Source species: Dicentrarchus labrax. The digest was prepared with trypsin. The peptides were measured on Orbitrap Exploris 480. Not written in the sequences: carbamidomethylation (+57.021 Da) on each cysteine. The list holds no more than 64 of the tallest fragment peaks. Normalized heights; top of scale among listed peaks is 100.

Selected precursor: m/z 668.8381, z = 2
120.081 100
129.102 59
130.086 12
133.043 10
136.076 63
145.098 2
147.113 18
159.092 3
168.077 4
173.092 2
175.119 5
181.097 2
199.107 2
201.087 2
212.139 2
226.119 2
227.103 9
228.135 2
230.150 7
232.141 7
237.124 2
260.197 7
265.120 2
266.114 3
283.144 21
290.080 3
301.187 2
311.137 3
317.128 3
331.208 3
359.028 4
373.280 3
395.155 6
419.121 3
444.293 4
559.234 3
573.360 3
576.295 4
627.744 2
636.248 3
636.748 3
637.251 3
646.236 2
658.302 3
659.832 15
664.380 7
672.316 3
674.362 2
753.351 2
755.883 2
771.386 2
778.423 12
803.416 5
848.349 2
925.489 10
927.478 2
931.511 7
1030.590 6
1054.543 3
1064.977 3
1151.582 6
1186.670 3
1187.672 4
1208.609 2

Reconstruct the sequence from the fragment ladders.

The precursor, m/z 668.8381 with charge state 2+, has neutral mass 1335.662 Da.

In the y series, reading runs from the C-terminus and begins at water plus a proton (19.018):
y1 175.119: +156.101 = R
y2 232.141: +57.022 = G
y3 331.208: +99.067 = V
y4 444.293: +113.085 = L/I
y6 664.380: +220.087 = a gap that could be G + Y
y7 778.423: +114.043 = N
y8 925.489: +147.066 = F
y9 1054.543: +129.054 = E
y10 1151.582: +97.039 = P
y11 1208.609: +57.027 = G
Spacing between the final y ion and MH+: 128.06 = Q

These steps get as far as QGPEFN(220.087 Da)LVGR, leaving the gaps open. L stands for leucine or isoleucine, which have the same mass.

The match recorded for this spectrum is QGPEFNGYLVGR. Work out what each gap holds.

220.087 Da is GY, whose residues add up to 220.085.
Peptide mass: 1335.657 Da (calculated).

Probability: 99%
Labelled peaks:
* 175.119 = y1
* 232.141 = y2
* 331.208 = y3
* 444.293 = y4
* 664.380 = y6
* 778.423 = y7
* 925.489 = y8
* 1054.543 = y9
* 1151.582 = y10
* 576.295 = y10 2+
* 1208.609 = y11
* 283.144 = b3
* 168.077 = b2-H2O
* 266.114 = b3-NH3
* 395.155 = b4-NH3
* 659.832 = precursor-H2O 2+
* 199.107 = internal PE-CO
* 227.103 = internal PE
* 120.081 = immonium F
* 136.076 = immonium Y